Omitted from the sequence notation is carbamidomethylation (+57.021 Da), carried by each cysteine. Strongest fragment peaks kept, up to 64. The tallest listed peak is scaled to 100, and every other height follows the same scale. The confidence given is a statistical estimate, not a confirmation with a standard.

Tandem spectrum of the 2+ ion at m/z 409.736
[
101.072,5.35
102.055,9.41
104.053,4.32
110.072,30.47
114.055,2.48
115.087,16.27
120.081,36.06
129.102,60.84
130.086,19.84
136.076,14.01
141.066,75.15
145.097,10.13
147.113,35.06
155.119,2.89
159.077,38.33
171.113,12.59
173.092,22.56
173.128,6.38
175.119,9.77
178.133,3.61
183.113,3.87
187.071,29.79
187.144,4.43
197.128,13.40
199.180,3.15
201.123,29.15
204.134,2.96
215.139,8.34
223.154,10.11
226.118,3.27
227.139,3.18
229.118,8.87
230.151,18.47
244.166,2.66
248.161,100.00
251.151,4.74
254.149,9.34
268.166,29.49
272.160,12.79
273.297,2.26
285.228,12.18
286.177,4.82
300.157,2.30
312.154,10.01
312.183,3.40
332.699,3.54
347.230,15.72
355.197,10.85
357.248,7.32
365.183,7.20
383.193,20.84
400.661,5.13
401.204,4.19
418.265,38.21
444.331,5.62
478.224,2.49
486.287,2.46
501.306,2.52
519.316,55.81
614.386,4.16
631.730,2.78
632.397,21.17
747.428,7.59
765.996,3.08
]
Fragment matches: {"y1-H2O": 129.102, "y1-NH3": 130.086, "int. TA-CO": 145.097, "y1": 147.113, "a2": 159.077, "int. AV": 171.113, "int. TA": 173.092, "b2": 187.071, "int. LT-CO": 187.144, "int. LT-H2O": 197.128, "y4-NH3^2+": 201.123, "int. LT": 215.139, "int. DL": 229.118, "y2-H2O": 230.151, "y2": 248.161, "int. LTA-H2O": 268.166, "a3": 272.160, "int. LTA": 286.177, "b3": 300.157, "y3": 347.230, "b4-H2O": 383.193, "b4": 401.204, "y4": 418.265, "y5-H2O": 501.306, "y5": 519.316, "y6-H2O": 614.386, "y6": 632.397, "y7": 747.428}
Interpretation: ADLTAVTK (99%)
Mods: none
Molecular formula: C35H63N9O13
Backbone bonds with an ion: 7 of 7

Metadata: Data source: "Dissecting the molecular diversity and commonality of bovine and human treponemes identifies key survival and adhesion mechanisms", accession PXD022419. Sample conditions: material: cell pellet. Enzymatic digestion was performed using trypsin. Instrument of acquisition: Q Exactive.